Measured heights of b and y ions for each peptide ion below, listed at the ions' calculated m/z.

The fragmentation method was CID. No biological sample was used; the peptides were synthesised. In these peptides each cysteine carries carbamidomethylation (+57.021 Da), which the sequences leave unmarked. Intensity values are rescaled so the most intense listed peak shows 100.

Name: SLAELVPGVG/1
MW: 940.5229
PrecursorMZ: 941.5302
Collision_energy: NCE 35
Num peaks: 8
329.182 7 y4
401.203 1 b4
428.250 3 y5
514.287 9 b5
613.356 67 b6
710.408 1 b7
767.430 8 b8
866.498 100 b9

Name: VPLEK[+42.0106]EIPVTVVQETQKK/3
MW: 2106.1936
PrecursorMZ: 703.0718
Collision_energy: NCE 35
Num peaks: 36
310.213 12 b3
381.211 6 y6^2+
403.266 3 y3
426.247 34 b7^2+
430.745 12 y7^2+
439.255 9 b4
474.774 3 b8^2+
480.280 3 y8^2+
504.314 12 y4
524.308 3 b9^2+
530.803 9 y9^2+
574.832 9 b10^2+
609.361 9 b5
624.366 6 b11^2+
628.864 22 y11^2+
633.357 19 y5
673.900 9 b12^2+
685.406 44 y12^2+
738.403 19 b6
749.927 50 y13^2+
761.415 31 y6
802.451 6 b14^2+
834.980 44 y14^2+
851.487 50 b7
860.484 37 y7
899.501 81 y15^2+
917.004 3 b16^2+
956.044 100 y16^2+
959.552 12 y8
981.051 6 b17^2+
1004.570 16 y17^2+
1047.609 16 b9
1060.600 12 y9
1148.656 9 b10
1247.725 6 b11
1256.721 19 y11

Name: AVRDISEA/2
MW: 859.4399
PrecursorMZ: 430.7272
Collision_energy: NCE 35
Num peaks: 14
171.113 4 b2
219.098 6 y2
306.130 13 y3
321.682 3 b6^2+
327.214 5 b3
386.203 100 b7^2+
395.209 2 y7^2+
419.214 3 y4
442.241 1 b4
534.241 2 y5
555.325 29 b5
642.357 32 b6
690.342 12 y6
771.400 24 b7

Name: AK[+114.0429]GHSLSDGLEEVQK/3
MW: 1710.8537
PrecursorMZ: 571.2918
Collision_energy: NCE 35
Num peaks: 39
254.635 3 b4^2+
275.171 8 y2
298.151 7 b5^2+
314.182 7 b2
316.666 4 y5^2+
354.693 42 b6^2+
371.204 2 b3
373.208 8 y6^2+
374.240 14 y3
398.209 25 b7^2+
401.719 5 y7^2+
455.723 58 b8^2+
459.232 8 y8^2+
484.233 33 b9^2+
503.282 42 y4
508.263 18 b4
540.775 55 b10^2+
559.290 55 y10^2+
595.295 9 b5
602.806 3 y11^2+
605.297 29 b11^2+
632.325 100 y5
669.818 31 b12^2+
671.336 5 y12^2+
699.847 57 y13^2+
708.379 12 b6
719.352 24 b13^2+
745.409 24 y6
783.381 58 b14^2+
795.411 10 b7
802.430 45 y7
820.916 5 y14^2+
910.438 8 b8
917.457 21 y8
967.459 7 b9
1004.490 37 y9
1080.543 3 b10
1117.573 2 y10
1338.628 1 b12

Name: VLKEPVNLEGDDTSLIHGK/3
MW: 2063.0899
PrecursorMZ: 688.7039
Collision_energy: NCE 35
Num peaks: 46
204.134 4 y2
213.160 6 b2
227.642 2 y4^2+
284.184 3 y5^2+
327.700 2 y6^2+
333.713 1 b6^2+
341.255 26 b3
378.224 10 y7^2+
390.734 3 b7^2+
435.738 9 y8^2+
447.276 9 b8^2+
454.277 20 y4
470.297 33 b4
493.251 4 y9^2+
511.798 11 b9^2+
521.762 18 y10^2+
540.308 4 b10^2+
567.361 20 y5
586.283 13 y11^2+
597.822 6 b11^2+
642.825 13 y12^2+
654.393 30 y6
655.335 19 b12^2+
666.419 24 b6
699.847 2 y13^2+
705.859 3 b13^2+
749.381 5 y14^2+
755.441 20 y7
780.461 16 b7
797.907 94 y15^2+
805.917 11 b15^2+
862.459 57 b16^2+
870.468 16 y8
893.545 10 b8
926.476 100 y17^2+
930.989 41 b17^2+
959.499 4 b18^2+
983.018 9 y18^2+
985.495 13 y9
1022.588 10 b9
1042.516 55 y10
1079.609 3 b10
1171.559 15 y11
1194.636 3 b11
1284.643 2 y12
1309.663 4 b12

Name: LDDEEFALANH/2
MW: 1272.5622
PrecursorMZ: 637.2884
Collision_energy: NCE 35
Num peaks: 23
229.118 8 b2
263.143 2 y5^2+
270.120 14 y2
341.157 43 y3
344.145 11 b3
401.198 3 y7^2+
454.241 59 y4
465.719 7 y8^2+
473.188 16 b4
523.233 20 y9^2+
525.278 51 y5
580.746 19 y10^2+
602.230 54 b5
672.346 100 y6
749.299 42 b6
801.389 41 y7
820.336 73 b7
930.432 13 y8
933.420 47 b8
1004.457 17 b9
1045.458 38 y9
1118.500 21 b10
1160.485 10 y10

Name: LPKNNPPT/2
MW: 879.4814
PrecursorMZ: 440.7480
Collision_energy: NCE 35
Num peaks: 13
211.144 3 b2
217.118 9 y2
284.166 3 b5^2+
314.171 27 y3
332.692 2 b6^2+
339.239 2 b3
381.219 11 b7^2+
384.206 100 y7^2+
428.214 1 y4
567.325 21 b5
664.378 9 b6
670.352 12 y6
767.405 12 y7

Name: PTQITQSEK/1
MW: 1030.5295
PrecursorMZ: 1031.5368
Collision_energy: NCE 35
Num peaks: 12
327.166 21 b3
363.187 12 y3
440.250 36 b4
491.246 22 y4
541.298 18 b5
592.294 100 y5
669.357 40 b6
705.378 53 y6
756.389 21 b7
833.436 33 y7
885.431 41 b8
934.484 9 y8

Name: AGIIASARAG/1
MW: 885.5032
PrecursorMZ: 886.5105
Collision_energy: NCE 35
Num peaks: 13
303.178 2 y3
355.234 6 b4
374.215 4 y4
426.271 14 b5
461.247 4 y5
513.303 10 b6
532.284 7 y6
584.340 7 b7
645.368 6 y7
740.441 100 b8
758.452 9 y8
811.478 31 b9
815.473 4 y9

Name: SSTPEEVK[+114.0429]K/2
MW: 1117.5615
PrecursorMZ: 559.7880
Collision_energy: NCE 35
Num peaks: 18
175.071 2 b2
276.119 4 b3
373.172 1 b4
373.706 3 y5^2+
389.251 8 y2
422.232 100 y6^2+
472.756 63 y7^2+
486.735 2 b8^2+
488.319 8 y3
502.214 23 b5
516.272 4 y8^2+
617.362 6 y4
631.257 2 b6
730.325 2 b7
746.404 4 y5
843.457 62 y6
944.505 3 y7
972.463 7 b8